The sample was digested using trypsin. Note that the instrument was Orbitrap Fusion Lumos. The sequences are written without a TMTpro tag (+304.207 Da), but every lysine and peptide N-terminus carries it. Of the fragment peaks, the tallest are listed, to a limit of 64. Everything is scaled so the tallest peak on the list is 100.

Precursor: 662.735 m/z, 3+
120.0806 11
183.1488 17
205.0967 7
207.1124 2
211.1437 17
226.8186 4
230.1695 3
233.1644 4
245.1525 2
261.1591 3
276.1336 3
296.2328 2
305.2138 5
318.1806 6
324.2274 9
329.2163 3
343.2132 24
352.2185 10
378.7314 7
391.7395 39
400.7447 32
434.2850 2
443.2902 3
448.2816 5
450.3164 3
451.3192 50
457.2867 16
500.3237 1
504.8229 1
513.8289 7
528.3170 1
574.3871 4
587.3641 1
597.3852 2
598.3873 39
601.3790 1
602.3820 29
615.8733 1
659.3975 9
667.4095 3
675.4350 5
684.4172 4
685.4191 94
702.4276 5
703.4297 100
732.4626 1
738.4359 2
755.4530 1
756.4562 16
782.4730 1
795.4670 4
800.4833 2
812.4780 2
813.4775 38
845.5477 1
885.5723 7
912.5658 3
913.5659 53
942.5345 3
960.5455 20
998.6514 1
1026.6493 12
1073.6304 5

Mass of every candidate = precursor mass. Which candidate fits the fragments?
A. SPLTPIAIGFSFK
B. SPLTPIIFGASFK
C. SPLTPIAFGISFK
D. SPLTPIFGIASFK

B, peptide SPLTPIIFGASFK.

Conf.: firm, 99%
Fragment ions: 120.0806 imm. F, 183.1488 PL-CO internal, 205.0967 FG internal, 211.1437 PL internal, 233.1644 IF-CO internal, 261.1591 IF internal, 276.1336 FGA internal, 305.2138 cleaved tag, 318.1806 IFG internal, 324.2274 PII internal, 343.2132 y_3²⁺, 378.7314 y_4²⁺, 451.3192 y_1, 528.3170 y_7-H2O²⁺, 574.3871 a_3, 598.3873 y_2, 602.3820 b_3, 667.4095 y_3-H2O, 675.4350 a_4, 685.4191 y_3, 703.4297 b_4, 756.4562 y_4, 782.4730 b_5-H2O, 795.4670 y_5-H2O, 800.4833 b_5, 813.4775 y_5, 885.5723 a_6, 913.5659 b_6, 942.5345 y_6-H2O, 960.5455 y_6, 998.6514 a_7, 1026.6493 b_7, 1073.6304 y_7